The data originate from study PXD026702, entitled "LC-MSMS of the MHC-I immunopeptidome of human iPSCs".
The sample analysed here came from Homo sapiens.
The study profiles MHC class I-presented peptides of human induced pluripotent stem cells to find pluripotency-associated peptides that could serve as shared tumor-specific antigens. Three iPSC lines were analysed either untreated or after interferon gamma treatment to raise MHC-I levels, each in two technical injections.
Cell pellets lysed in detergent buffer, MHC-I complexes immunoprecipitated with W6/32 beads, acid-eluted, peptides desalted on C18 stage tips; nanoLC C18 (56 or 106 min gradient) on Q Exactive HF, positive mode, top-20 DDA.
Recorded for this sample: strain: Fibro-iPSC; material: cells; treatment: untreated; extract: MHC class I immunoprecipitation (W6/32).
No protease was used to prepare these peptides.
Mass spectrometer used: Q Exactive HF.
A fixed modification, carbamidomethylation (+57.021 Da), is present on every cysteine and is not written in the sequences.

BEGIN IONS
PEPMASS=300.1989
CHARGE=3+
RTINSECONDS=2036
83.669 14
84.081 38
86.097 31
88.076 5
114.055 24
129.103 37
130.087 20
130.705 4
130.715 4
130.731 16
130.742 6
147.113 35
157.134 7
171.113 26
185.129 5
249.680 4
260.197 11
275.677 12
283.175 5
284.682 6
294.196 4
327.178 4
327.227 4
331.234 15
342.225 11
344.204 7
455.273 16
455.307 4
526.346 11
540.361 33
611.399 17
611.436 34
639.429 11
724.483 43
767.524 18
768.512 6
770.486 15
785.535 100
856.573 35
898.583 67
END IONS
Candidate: (ac)-AGRKLALK (95%)
Modified residues: acetylation on the N-terminus
Molecular formula: C40H75N13O10
Calculated mass: 897.5760 Da
Matched intensity: 58%
Taxon: Homo sapiens
Residues the ladder does not order: G2-R3
Peak assignments:
ion	m/z
y1	147.113
y2	260.197
y3	331.234
y7	785.535
b1	114.055
b3	327.178
b4	455.273
b5 2+	284.682
y1-H2O	129.103
y1-NH3	130.087
y7-NH3	768.512
b5-H2O 2+	275.677
prec-H2O 3+	294.196
prec	898.583
internal-GRK	342.225
internal-GRKL	455.307
immonium K-NH3	84.081
immonium L/I	86.097